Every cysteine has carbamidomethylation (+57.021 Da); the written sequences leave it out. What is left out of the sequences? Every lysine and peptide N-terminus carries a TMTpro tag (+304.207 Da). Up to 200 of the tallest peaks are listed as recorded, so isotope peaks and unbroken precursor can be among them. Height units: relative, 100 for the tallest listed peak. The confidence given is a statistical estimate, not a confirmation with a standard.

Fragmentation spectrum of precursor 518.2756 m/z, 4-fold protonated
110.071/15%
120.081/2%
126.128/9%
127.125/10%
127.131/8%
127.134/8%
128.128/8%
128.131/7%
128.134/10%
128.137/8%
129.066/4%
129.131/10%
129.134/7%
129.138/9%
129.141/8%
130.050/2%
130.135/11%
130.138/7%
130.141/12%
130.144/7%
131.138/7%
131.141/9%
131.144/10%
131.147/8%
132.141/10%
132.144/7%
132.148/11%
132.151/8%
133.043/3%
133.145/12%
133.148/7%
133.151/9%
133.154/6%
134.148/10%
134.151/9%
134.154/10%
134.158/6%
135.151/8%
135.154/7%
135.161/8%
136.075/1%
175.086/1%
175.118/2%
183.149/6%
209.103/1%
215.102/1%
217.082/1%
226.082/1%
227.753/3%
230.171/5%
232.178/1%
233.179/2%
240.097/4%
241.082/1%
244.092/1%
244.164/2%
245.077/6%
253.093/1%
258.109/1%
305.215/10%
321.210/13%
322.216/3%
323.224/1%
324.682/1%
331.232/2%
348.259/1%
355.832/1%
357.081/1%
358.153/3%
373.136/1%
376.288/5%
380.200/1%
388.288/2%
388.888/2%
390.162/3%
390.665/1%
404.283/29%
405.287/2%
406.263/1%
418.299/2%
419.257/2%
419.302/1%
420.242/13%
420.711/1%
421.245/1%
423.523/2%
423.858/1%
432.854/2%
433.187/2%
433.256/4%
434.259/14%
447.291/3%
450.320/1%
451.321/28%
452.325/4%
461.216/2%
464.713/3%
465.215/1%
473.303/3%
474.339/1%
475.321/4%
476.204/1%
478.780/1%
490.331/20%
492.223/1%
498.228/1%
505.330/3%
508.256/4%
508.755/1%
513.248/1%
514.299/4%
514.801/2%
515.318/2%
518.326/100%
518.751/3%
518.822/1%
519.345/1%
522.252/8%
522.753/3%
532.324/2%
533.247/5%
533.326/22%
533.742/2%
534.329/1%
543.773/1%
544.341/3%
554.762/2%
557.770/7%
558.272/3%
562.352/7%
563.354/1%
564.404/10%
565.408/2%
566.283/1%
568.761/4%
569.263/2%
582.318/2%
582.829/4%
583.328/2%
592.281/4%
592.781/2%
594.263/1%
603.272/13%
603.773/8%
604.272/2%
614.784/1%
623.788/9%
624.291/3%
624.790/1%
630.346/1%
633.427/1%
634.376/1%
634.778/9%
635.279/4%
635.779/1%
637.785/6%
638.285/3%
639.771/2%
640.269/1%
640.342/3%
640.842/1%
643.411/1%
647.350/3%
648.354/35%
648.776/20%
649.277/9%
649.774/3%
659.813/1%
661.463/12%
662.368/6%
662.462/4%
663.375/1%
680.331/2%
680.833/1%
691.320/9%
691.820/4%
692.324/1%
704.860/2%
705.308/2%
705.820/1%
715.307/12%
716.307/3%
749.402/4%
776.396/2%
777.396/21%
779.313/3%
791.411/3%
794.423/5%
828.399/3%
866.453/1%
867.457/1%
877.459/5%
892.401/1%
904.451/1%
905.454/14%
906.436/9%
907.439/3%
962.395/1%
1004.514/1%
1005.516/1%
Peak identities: no assignments
Sequence: unidentified
Measured neutral mass: 2069.073 Da

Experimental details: Source species: Homo sapiens. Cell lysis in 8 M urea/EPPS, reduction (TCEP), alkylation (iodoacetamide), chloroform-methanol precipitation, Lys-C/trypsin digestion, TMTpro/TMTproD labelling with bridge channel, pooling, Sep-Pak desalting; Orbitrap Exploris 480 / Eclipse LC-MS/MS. The sample: material: cells. Proteolysis was carried out with trypsin. These are HCD spectra.